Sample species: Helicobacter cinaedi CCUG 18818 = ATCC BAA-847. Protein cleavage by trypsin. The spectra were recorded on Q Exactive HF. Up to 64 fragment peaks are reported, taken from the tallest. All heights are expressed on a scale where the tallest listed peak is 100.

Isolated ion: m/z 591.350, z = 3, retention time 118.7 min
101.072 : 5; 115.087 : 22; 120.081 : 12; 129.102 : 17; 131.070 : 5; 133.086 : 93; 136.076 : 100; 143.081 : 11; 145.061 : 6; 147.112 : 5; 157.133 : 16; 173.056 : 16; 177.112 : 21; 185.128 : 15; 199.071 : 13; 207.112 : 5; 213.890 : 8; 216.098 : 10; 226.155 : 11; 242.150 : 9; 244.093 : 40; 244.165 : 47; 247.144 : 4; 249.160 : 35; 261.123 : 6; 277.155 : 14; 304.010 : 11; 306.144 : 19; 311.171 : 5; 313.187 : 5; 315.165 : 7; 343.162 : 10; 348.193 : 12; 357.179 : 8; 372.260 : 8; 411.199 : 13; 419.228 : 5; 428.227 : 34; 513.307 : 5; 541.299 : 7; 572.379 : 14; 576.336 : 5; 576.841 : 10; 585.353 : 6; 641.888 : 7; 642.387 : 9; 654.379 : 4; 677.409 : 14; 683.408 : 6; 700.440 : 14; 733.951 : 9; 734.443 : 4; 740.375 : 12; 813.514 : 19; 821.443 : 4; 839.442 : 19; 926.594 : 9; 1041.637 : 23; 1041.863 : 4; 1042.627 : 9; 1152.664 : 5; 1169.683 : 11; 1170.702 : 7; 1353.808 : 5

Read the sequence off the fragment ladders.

The precursor m/z of 591.350 at charge 3+ translates to a neutral mass of 1771.028 Da.

y ladder, starting at 19.018 for water plus a proton, read from the C-terminus:
y1 147.112: +128.094 = K
y2 244.165: +97.053 = P
y3 372.260: +128.095 = K
y5 572.379: +200.119 = a gap that could be L/I + S, or T + V
y6 700.440: +128.061 = Q
y7 813.514: +113.074 = L/I
y8 926.594: +113.080 = L/I
y9 1041.637: +115.043 = D
y10 1169.683: +128.046 = Q
y12 1353.808: +184.125 = a gap that could be A + L/I
From the final y ion to the full peptide (MH+): 418.23 = an unassigned stretch

From the N-terminus, the b series, with one proton (1.007) as its origin:
b2 143.081: +142.074 = maybe A + A
b3 306.144: +163.063 = Y
b4 419.228: +113.084 = L/I

Together the steps give {142.074}YL{184.125}QDLLQ{200.119}KPK, with each open stretch written as its mass. Read L as L or I.

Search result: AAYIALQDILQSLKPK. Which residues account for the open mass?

142.074 Da is AA, whose residues add up to 142.074.
184.125 Da is AL, whose residues add up to 184.121.
200.119 Da is SL, whose residues add up to 200.116.
The whole peptide comes to 1771.024 Da, against 1771.028 measured.

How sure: secure, 99%
Marked peaks:
101.072: immonium Q
115.087: a2
129.102: y1-H2O
136.076: immonium Y
143.081: b2
147.112: y1
157.133: internal IA-CO
185.128: internal IA
216.098: internal QS
226.155: y2-H2O
242.150: internal LQ
244.093: internal QD
244.165: y2
249.160: internal YI-CO
277.155: internal YI
306.144: b3
313.187: internal ALQ
348.193: internal AYI
357.179: internal LQD
372.260: y3
419.228: b4
572.379: y5
576.336: y10-H2O++
576.841: y10-NH3++
585.353: y10++
641.888: y11++
642.387: y11++ 13C
677.409: y12++
683.408: y6-NH3
700.440: y6
733.951: y13++
813.514: y7
926.594: y8
1041.637: y9
1152.664: y10-NH3
1169.683: y10
1353.808: y12